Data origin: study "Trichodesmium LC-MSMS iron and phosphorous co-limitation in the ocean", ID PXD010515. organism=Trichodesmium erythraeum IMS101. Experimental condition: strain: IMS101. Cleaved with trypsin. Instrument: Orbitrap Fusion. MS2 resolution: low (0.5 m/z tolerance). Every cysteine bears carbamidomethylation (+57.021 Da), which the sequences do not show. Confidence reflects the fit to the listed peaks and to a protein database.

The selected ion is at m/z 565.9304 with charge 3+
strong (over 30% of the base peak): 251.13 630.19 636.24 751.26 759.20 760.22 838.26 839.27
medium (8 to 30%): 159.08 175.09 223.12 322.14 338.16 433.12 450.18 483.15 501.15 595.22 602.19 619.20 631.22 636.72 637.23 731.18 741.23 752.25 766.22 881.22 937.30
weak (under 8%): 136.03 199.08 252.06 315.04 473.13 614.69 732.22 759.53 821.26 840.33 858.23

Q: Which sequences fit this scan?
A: {"HLSYEEVSDWQFR": "confident, 99%"}

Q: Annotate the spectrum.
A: 136.03 -> imm Y, 159.08 -> imm W, 175.09 -> y1, 223.12 -> a2, 251.13 -> b2 or b4++, 322.14 -> y2, 338.16 -> b3, 433.12 -> y3-NH3, 450.18 -> y3, 483.15 -> b4-H2O, 501.15 -> b4, 602.19 -> a5, 614.69 -> b10-H2O++, 619.20 -> y4-NH3, 630.19 -> b5, 631.22 -> b5 iso1, 636.24 -> y4, 741.23 -> b6-H2O, 751.26 -> y5, 752.25 -> y5 iso1, 759.20 -> b6, 821.26 -> y6-NH3, 838.26 -> y6, 839.27 -> y6 iso1, 858.23 -> b7, 937.30 -> y7

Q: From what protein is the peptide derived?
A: Radical SAM (Tery_4389, Q10WJ6), residues 473 to 485.

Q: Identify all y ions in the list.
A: y1, y2, y3, y4, y5, y6 and y7.

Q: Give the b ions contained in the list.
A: b3, b4, b5, b6 and b7.

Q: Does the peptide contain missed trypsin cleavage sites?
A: There are none.